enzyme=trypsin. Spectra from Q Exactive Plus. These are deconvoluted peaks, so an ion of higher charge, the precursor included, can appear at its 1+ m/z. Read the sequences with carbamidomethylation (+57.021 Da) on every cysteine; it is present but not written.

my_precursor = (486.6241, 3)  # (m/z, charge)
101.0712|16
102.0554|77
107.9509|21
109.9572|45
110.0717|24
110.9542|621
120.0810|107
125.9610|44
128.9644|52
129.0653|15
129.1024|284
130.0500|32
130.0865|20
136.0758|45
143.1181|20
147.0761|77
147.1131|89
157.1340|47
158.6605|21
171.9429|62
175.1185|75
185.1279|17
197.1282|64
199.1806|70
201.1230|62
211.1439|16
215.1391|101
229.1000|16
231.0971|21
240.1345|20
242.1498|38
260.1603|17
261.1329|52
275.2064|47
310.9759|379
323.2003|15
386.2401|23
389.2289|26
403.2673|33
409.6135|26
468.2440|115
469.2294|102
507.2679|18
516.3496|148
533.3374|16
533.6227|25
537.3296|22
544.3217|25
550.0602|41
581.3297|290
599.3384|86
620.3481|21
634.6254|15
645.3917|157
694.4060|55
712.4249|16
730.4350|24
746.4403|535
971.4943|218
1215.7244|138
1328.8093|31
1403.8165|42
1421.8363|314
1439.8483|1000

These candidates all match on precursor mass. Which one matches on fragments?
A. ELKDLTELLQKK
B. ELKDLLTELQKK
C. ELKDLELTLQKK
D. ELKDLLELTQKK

Option B: ELKDLLTELQKK.

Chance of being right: 99%
Matched peaks:
* 147.1131 = y1
* 275.2064 = y2
* 403.2673 = y3
* 516.3496 = y4
* 645.3917 = y5
* 323.2003 = y5²⁺
* 746.4403 = y6
* 544.3217 = y9²⁺
* 1215.7244 = y10
* 1328.8093 = y11
* 599.3384 = b5
* 712.4249 = b6
* 129.1024 = y1-H2O
* 130.0865 = y1-NH3
* 386.2401 = y3-NH3
* 468.2440 = b4-H2O
* 469.2294 = b4-NH3
* 581.3297 = b5-H2O
* 694.4060 = b6-H2O
* 102.0554 = a1
* 215.1391 = a2
* 101.0712 = imm(Q)